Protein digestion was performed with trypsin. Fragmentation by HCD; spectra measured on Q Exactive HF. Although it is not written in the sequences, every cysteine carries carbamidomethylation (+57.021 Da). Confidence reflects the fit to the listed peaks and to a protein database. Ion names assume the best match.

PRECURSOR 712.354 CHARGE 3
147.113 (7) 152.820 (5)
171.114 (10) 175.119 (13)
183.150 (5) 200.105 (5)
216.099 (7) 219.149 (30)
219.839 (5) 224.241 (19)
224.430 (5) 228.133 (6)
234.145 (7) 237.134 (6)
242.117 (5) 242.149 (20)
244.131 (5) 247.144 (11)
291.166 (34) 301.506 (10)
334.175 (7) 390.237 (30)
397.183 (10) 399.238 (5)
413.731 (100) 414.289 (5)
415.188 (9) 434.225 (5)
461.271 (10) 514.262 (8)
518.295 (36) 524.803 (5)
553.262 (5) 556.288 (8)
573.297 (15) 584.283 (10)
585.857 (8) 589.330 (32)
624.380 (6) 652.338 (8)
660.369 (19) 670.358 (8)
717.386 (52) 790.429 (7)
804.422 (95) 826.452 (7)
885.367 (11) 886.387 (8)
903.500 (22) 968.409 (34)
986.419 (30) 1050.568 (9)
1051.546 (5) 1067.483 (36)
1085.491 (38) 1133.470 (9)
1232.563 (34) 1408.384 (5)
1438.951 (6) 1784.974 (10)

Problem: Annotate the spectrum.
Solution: 147.113 (y_1), 234.145 (y_2), 291.166 (y_3), 390.237 (y_4), 461.271 (y_5), 518.295 (y_6), 589.330 (y_7), 660.369 (y_8), 717.386 (y_9), 804.422 (y_10), 903.500 (y_11), 1050.568 (y_12), 171.114 (b_2), 584.283 (b_5), 885.367 (b_8), 986.419 (b_9), 1085.491 (b_10), 1232.563 (b_11), 968.409 (b_9-H2O), 1067.483 (b_10-H2O), 556.288 (a_5), 200.105 (int. GAA), 216.099 (int. SGA), 219.149 (int. VF-CO), 228.133 (int. GAV), 244.131 (int. VSG), 247.144 (int. VF), 334.175 (int. FVS)

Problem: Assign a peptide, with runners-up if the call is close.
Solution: VAEFHEGDTVFVSGAAGAVGSK
Chance of being right: 99%
Alternatives: n/a

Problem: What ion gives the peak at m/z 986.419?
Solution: The peak at m/z 986.419 is b_9: the first 9 residues (VAEFHEGDT), charge 1+.

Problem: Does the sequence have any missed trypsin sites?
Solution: It has none.

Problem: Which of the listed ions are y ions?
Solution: y1, y2, y3, y4, y5, y6, y7, y8, y9, y10, y11 and y12.

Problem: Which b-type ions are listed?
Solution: b2, b5, b8, b9, b10 and b11.